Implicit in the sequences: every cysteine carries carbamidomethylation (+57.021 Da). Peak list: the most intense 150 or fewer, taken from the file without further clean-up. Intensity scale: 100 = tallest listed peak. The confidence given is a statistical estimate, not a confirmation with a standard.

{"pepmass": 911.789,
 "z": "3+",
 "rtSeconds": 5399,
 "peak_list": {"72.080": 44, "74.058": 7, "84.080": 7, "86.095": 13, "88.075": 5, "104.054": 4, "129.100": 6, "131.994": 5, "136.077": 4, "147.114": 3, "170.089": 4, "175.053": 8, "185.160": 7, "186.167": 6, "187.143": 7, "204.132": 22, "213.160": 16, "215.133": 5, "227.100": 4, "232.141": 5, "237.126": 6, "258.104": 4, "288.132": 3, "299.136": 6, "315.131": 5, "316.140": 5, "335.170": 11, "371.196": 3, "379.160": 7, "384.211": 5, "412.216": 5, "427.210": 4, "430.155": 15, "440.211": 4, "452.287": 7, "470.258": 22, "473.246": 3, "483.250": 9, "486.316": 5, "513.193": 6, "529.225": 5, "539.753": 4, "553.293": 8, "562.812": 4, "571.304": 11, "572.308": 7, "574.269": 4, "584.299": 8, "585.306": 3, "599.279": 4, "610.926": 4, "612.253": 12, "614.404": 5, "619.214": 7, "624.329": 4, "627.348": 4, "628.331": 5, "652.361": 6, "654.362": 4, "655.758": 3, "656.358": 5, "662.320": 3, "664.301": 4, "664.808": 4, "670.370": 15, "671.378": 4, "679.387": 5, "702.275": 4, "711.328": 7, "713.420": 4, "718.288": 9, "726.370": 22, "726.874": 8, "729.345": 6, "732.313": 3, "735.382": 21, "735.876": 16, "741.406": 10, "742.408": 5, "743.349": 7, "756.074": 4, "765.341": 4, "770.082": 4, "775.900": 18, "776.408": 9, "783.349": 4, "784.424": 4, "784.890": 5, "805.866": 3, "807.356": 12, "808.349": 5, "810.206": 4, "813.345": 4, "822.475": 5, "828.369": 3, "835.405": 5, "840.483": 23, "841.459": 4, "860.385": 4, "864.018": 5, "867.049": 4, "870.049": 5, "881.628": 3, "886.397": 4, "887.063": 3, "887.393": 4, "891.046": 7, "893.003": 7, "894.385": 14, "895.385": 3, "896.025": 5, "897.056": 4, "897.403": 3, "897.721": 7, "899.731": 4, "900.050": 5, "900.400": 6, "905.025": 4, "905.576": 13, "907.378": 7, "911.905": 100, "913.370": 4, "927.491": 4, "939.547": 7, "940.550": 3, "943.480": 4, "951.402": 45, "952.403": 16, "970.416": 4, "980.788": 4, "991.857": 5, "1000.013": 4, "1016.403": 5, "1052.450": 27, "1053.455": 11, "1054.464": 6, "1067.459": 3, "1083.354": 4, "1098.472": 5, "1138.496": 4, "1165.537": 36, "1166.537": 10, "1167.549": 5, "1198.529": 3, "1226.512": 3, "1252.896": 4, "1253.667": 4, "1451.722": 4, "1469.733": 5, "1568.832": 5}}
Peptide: VLAGETVAVVNAEDTVITGSEEDVMGK
Confidence: 0.99
Runners-up: nothing close
Modifications: none
Calculated monoisotopic mass: 2732.3426 Da
Explained intensity: 42%
Bond coverage: 17 of 26
Observed mass: 2732.345 Da
Matched peaks: Imm-V = 72.08 | Imm-K-NH3 = 84.08 | Imm-L/I = 86.10 | Imm-M = 104.05 | y1-H2O = 129.10 | y1 = 147.11 | a2 = 185.16 | y2 = 204.13 | b2 = 213.16 | int. AGE = 258.10 | y3 = 335.17 | int. NAED = 430.16 | b5 = 470.26 | b6-H2O = 553.29 | b6 = 571.30 | b6 iso1 = 572.31 | y11-H2O²⁺ = 574.27 | b7-H2O = 652.36 | b7 = 670.37 | b7 iso1 = 671.38 | a8 = 713.42 | y14-NH3²⁺ = 732.31 | b8 = 741.41 | b8 iso1 = 742.41 | y7 = 807.36 | b9-H2O = 822.48 | b9 = 840.48 | y8 = 894.39 | y8 iso1 = 895.39 | b10 = 939.55 | b10 iso1 = 940.55 | y9 = 951.40 | y9 iso1 = 952.40 | y10 = 1052.45 | y10 iso1 = 1053.46 | y10 iso2 = 1054.46 | y11 = 1165.54 | y11 iso1 = 1166.54 | y11 iso2 = 1167.55 | b13 = 1253.67 | b15-H2O = 1451.72 | b15 = 1469.73 | b16 = 1568.83

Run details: The sample comes from Haloferax mediterranei ATCC 33500. Conditions of this sample: strain: R-4 (ATCC 33500); material: membrane fraction (detergent micelles); genotype: wild type; treatment: anaerobic with 50 mM nitrate (denitrifying); time: 6 days anaerobic incubation; medium: 20% salt water with 0.5% yeast extract; extract: Triton X-100 solubilised membrane proteins; method: reversed-phase peptide LC, positive ESI QTOF, Auto MS/MS. The digestion used trypsin. MS2 fragmentation method: CID.